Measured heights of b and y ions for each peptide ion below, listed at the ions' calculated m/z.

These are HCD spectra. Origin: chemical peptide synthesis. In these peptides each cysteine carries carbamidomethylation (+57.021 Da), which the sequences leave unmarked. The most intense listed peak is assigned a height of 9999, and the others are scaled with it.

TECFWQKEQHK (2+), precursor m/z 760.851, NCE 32
147.11; 2328 y1
231.10; 6972 b2
284.17; 5683 y2
391.13; 8617 b3
412.23; 1621 y3
492.26; 921 y7^2
538.20; 2141 b4
541.27; 4406 y4
565.79; 1651 y8^2
645.81; 8578 y9^2
669.37; 6825 y5
687.80; 1838 b10^2
710.33; 1555 y10^2
724.28; 1255 b5
797.43; 4316 y6
852.33; 835 b6
983.51; 9999 y7
1109.47; 2080 b8
1130.57; 5600 y8
1237.53; 2668 b9
1290.60; 3735 y9
1374.59; 917 b10

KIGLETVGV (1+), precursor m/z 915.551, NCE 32
175.11; 437 y2
242.19; 501 b2
274.18; 439 y3
299.21; 719 b3
375.22; 426 y4
412.29; 2024 b4
504.27; 324 y5
541.33; 5122 b5
617.35; 238 y6
642.38; 4975 b6
674.37; 304 y7
741.45; 9999 b7
787.46; 495 y8
798.47; 2284 b8

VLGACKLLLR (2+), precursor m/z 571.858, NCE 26
175.12; 2722 y1
213.16; 2088 b2
270.18; 720 b3
288.20; 432 y2
341.22; 1385 b4
401.29; 399 y3
465.78; 9999 y8^2
514.37; 1470 y4
522.32; 7846 y9^2
642.47; 1490 y5
802.50; 2193 y6
873.53; 515 y7
930.56; 9906 y8

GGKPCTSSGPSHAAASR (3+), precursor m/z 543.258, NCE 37
306.66; 2405 y6^2
333.19; 2115 y3
404.23; 6474 y4
427.22; 1919 y9^2
475.26; 9999 y5
514.25; 3154 y11^2
564.77; 2096 y12^2
612.32; 3571 y6
644.79; 4052 y13^2
693.31; 5790 y14^2
699.35; 2978 y7
796.41; 2827 y8
853.43; 4065 y9
940.46; 5590 y10
1027.49; 7123 y11
1128.54; 6118 y12

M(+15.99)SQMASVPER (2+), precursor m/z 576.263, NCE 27
175.12; 1684 y1
235.07; 1009 b2
363.13; 1560 b3
401.21; 9999 y3
500.28; 1211 y4
587.31; 5546 y5
658.35; 5170 y6
789.39; 3698 y7
917.45; 1479 y8

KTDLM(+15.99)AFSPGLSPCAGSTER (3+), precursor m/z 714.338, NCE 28
173.09; 40 b3^2
175.12; 338 y1
230.15; 85 b2
303.15; 59 b5^2
304.16; 88 y2
338.67; 91 b6^2
345.18; 70 b3
390.67; 433 y7^2
405.21; 151 y3
439.20; 9999 y8^2
455.72; 287 b8^2
458.26; 137 b4
482.71; 2026 y9^2
492.24; 240 y4
504.25; 111 b9^2
532.76; 396 b10^2
549.26; 1589 y5
589.30; 397 b11^2
605.30; 303 b5
616.29; 1579 y12^2
620.30; 1826 y6
632.82; 759 b12^2
659.81; 344 y13^2
676.33; 532 b6
681.34; 99 b13^2
780.33; 1362 y7
823.40; 945 b7
877.38; 7836 y8
910.43; 1743 b8
964.42; 1705 y9
1064.51; 1711 b10
1077.50; 93 y10
1134.52; 250 y11
1177.59; 739 b11
1231.57; 189 y12
1264.62; 1152 b12

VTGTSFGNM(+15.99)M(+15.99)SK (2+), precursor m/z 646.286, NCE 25
147.11; 619 y1
201.12; 5141 b2
234.14; 715 y2
258.14; 332 b3
359.19; 1976 b4
381.18; 704 y3
423.68; 526 y7^2
446.22; 1093 b5
467.19; 1521 y8^2
517.72; 1880 y9^2
528.22; 2019 y4
546.23; 6210 y10^2
593.29; 1019 b6
596.75; 8168 y11^2
642.26; 1282 y5
650.31; 94 b7
699.28; 9999 y6
764.36; 108 b8
846.35; 8188 y7
933.38; 6586 y8
1034.43; 1599 y9
1058.43; 79 b10
1091.45; 7226 y10
1145.46; 183 b11
1192.50; 947 y11